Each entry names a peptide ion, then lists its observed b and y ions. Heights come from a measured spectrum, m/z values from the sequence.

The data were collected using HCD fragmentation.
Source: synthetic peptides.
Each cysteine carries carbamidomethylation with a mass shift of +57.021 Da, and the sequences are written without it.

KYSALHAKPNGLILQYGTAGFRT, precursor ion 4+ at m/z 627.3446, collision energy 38
120.066 10 y1
276.167 3 y2
292.166 9 b2
350.692 6 b6^2
423.235 9 y3
427.575 3 b12^3
480.257 74 y4
551.294 63 y5
555.806 3 b10^2
563.319 17 b5
584.317 10 b11^2
640.859 70 b12^2
652.341 35 y6
697.401 55 b13^2
700.378 22 b6
709.363 100 y7
744.404 3 b21^3
753.943 14 b14^2
771.415 27 b7
817.972 10 b15^2
872.426 66 y8
899.510 14 b8
972.526 3 y18^2
1000.485 17 y9
1113.569 5 y10
1280.711 3 b12

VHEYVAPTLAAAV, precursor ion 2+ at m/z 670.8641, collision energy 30
118.086 15 y1
189.123 36 y2
237.135 9 b2
260.160 7 y3
331.198 4 y4
366.177 9 b3
398.703 7 b7^2
449.227 25 b8^2
505.769 67 b9^2
529.241 11 b4
541.287 100 b10^2
576.806 16 b11^2
628.309 24 b5
699.346 60 b6
897.446 67 b8
1010.531 27 b9
1081.568 18 b10
1152.605 11 b11
1223.642 7 b12

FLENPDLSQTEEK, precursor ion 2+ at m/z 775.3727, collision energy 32
147.113 4 y1
261.160 57 b2
276.155 9 y2
390.202 17 b3
405.198 4 y3
504.245 6 b4
506.246 19 y4
523.754 31 y9^2
580.775 3 y10^2
634.304 11 y5
721.336 39 y6
834.420 24 y7
949.447 15 y8
1046.500 100 y9
1160.543 26 y10
1289.586 21 y11

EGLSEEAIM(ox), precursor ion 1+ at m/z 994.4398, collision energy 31
166.053 100 y1
187.071 22 b2
279.137 95 y2
300.155 24 b3
350.174 30 y3
387.187 10 b4
479.217 17 y4
516.230 20 b5
645.273 19 b6
716.310 72 b7
829.394 14 b8

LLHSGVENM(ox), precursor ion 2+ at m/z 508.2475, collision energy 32
166.053 100 y1
227.175 4 b2
280.096 39 y2
304.182 3 b6^2
364.234 51 b3
368.703 7 b7^2
425.725 3 b8^2
451.266 18 b4
508.288 50 b5
607.356 71 b6
736.399 57 b7
789.320 4 y7
850.442 33 b8
902.404 4 y8

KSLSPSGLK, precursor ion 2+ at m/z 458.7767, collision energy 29
147.113 13 y1
216.134 34 b2
260.197 5 y2
317.218 6 y3
329.218 15 b3
501.303 39 y5
588.335 54 y6
657.357 6 b7
701.419 100 y7
770.441 5 b8
788.451 13 y8

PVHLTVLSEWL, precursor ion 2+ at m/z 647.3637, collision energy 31
132.102 32 y1
197.128 4 b2
318.181 100 y2
334.187 21 b3
380.739 5 b7^2
424.255 3 b8^2
447.271 27 b4
488.777 9 b9^2
548.319 38 b5
581.816 11 b10^2
647.388 72 b6
760.472 72 b7
847.504 31 b8
976.546 93 b9
1162.625 13 b10

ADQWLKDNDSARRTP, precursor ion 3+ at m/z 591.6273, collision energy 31
116.071 3 y1
187.071 14 b2
315.130 26 b3
344.198 44 y6^2
458.733 30 y8^2
501.209 10 b4
516.247 28 y9^2
580.294 75 y10^2
614.293 3 b5
636.836 100 y11^2
687.390 3 y6
729.876 79 y12^2
793.905 15 y13^2
851.419 5 y14^2
857.415 4 b7
916.460 2 y8
1086.485 5 b9

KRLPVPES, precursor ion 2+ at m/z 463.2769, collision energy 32
106.050 5 y1
235.092 4 y2
248.174 2 b4^2
285.203 4 b2
297.708 3 b5^2
332.145 58 y3
346.234 16 b6^2
398.287 4 b3
410.756 16 b7^2
495.340 6 b4
594.409 100 b5
797.452 1 y7
820.504 7 b7

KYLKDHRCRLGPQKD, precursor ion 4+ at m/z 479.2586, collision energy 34
134.045 17 y1
244.129 4 y4^2
262.140 10 y2
292.166 2 b2
405.250 4 b3
422.888 100 y10^3
461.230 5 y11^3
503.928 5 y12^3
508.945 3 b12^3
533.345 3 b4
541.623 12 y13^3
551.632 11 b13^3
565.298 2 y9^2
594.330 4 b14^3
595.977 23 y14^3
633.828 33 y10^2
648.372 11 b5
691.341 12 y11^2
755.389 15 y12^2
811.931 4 y13^2
826.944 5 b13^2